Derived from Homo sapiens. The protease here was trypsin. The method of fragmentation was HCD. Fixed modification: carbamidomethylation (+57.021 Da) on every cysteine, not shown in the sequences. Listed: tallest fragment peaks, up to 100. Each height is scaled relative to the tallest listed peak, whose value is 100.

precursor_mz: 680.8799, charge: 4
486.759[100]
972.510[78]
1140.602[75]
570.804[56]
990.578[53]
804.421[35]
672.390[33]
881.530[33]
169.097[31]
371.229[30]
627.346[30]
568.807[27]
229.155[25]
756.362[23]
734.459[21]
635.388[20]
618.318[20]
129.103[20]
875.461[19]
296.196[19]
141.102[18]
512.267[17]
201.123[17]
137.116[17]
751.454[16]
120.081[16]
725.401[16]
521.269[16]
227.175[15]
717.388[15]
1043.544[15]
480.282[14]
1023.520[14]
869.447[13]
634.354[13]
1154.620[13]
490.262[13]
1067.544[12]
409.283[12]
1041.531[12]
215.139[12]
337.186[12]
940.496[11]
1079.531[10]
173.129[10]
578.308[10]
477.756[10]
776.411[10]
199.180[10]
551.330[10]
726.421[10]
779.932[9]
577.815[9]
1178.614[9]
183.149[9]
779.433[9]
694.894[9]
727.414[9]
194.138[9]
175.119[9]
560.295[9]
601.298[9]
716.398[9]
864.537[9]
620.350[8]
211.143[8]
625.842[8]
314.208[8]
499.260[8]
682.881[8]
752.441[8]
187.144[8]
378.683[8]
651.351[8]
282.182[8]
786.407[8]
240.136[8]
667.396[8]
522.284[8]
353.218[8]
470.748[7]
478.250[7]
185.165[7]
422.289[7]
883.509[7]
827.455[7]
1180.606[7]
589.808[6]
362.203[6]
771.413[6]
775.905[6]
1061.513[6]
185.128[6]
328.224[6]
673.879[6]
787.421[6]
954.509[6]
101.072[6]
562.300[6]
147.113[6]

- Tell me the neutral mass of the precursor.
  2719.490 Da = 4 × (m/z − 1.00728).

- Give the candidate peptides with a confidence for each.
  NKNAAQELATLLLSLPAPASVQQQSK, 99%

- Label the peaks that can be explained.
  - 101.072: imm. Q
- 129.103: y1-H2O+
- 141.102: internal-PA-CO
- 147.113: y1+
- 169.097: internal-PA
- 173.129: internal-LS-CO
- 183.149: internal-LP-CO
- 185.128: internal-LA
- 187.144: internal-TL-CO
- 199.180: internal-LL-CO
- 201.123: internal-LS
- 211.143: internal-LP
- 215.139: internal-TL
- 227.175: internal-LL
- 240.136: internal-APA
- 282.182: internal-LPA
- 296.196: internal-LLS-H2O
- 314.208: internal-LLS
- 328.224: internal-TLL
- 337.186: internal-PAPA
- 362.203: y3+
- 378.683: b7++
- 470.748: b9++
- 477.756: y9-H2O++
- 478.250: y9-NH3++
- 486.759: y9++
- 490.262: y4+
- 499.260: b5+
- 512.267: b10-H2O++
- 521.269: b10++
- 568.807: b11-H2O++
- 570.804: y11++
- 577.815: b11++
- 601.298: y5-NH3+
- 618.318: y5+
- 625.842: b12-NH3++
- 627.346: y12++
- 634.354: b12++
- 717.388: y6+
- 725.401: b14-H2O++
- 756.362: b7+
- 786.407: y7-H2O+
- 804.421: y7+
- 869.447: b8+
- 875.461: y8+
- 954.509: y9-H2O+
- 972.510: y9+
- 1023.520: b10-H2O+
- 1041.531: b10+
- 1043.544: y10+
- 1140.602: y11+
- 1154.620: b11+

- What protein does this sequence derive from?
  E3 ubiquitin-protein ligase UBR4 (UBR4, Q5T4S7), residues 2501 to 2526.

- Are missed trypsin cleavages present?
  1 missed: after K2.